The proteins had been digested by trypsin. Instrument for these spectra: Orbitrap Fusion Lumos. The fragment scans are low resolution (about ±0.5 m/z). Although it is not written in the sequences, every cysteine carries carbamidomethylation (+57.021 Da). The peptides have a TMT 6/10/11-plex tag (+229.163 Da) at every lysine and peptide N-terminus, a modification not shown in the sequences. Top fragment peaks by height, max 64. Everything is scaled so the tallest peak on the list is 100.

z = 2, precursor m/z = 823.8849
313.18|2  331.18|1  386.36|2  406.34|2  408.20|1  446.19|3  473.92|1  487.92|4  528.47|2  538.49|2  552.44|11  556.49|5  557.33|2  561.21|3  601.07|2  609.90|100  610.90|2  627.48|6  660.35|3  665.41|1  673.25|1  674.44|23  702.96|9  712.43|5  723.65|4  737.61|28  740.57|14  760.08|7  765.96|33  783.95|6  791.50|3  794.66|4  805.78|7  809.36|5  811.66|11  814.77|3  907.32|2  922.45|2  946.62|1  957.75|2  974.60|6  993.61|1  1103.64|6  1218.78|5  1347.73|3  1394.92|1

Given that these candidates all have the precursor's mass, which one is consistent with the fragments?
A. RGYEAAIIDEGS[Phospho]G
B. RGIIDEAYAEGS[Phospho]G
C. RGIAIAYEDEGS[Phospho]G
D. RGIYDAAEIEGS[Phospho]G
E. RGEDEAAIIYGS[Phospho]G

Select C (RGIAIAYEDEGS[Phospho]G).

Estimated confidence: 99%
Labelled peaks: [(331.18, "y4-H3PO4+"), (386.36, "b1+"), (406.34, "b6++"), (446.19, "y5-H3PO4+"), (487.92, "b7++"), (528.47, "a3+"), (552.44, "b8++"), (556.49, "b3+"), (557.33, "b3+ isotope"), (609.90, "b9++"), (627.48, "b4+"), (674.44, "b10++"), (702.96, "b11++"), (712.43, "a5+"), (723.65, "b5-NH3+"), (737.61, "b12-H3PO4++"), (740.57, "b5+"), (794.66, "b6-NH3+"), (809.36, "y8-H3PO4+"), (811.66, "b6+"), (922.45, "y9-H3PO4+"), (974.60, "b7+"), (993.61, "y10-H3PO4+"), (1103.64, "b8+"), (1218.78, "b9+"), (1347.73, "b10+")]